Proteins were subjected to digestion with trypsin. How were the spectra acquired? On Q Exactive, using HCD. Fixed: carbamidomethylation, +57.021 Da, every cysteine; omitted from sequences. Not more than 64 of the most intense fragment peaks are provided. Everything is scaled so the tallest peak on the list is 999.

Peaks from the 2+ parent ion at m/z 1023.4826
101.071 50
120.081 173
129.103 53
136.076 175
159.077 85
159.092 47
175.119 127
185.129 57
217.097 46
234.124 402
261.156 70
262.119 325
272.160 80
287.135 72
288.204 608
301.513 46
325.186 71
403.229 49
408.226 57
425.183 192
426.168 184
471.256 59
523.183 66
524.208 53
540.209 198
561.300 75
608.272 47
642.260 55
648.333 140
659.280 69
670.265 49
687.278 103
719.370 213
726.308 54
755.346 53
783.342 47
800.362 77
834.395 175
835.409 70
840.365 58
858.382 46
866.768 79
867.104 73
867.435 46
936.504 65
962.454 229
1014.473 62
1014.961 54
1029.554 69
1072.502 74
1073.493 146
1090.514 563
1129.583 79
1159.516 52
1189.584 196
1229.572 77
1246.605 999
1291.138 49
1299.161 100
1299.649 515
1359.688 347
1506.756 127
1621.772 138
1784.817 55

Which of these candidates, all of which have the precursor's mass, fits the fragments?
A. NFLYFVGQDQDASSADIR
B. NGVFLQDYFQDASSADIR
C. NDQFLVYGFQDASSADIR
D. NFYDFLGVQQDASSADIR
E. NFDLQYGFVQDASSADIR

Pick D, NFYDFLGVQQDASSADIR. b and y ions matched in the spectrum: 10 for A, 8 for B, 8 for C, 19 for D and 11 for E.

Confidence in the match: 99%
Explained peaks:
  101.071 Imm-Q
  120.081 Imm-F
  136.076 Imm-Y
  159.077 int AS
  175.119 y1
  234.124 a2
  262.119 b2
  288.204 y2
  403.229 y3
  425.183 b3
  426.168 int FYD
  523.183 b4-17
  540.209 b4
  561.300 y5
  648.333 y6
  659.280 a5
  687.278 b5
  719.370 y7
  783.342 b6-17
  800.362 b6
  834.395 y8
  840.365 b7-17
  962.454 y9
  1014.473 p-18^2
  1014.961 p-17^2
  1072.502 y10-18
  1073.493 y10-17
  1090.514 y10
  1189.584 y11
  1229.572 y12-17
  1246.605 y12
  1359.688 y13
  1506.756 y14
  1621.772 y15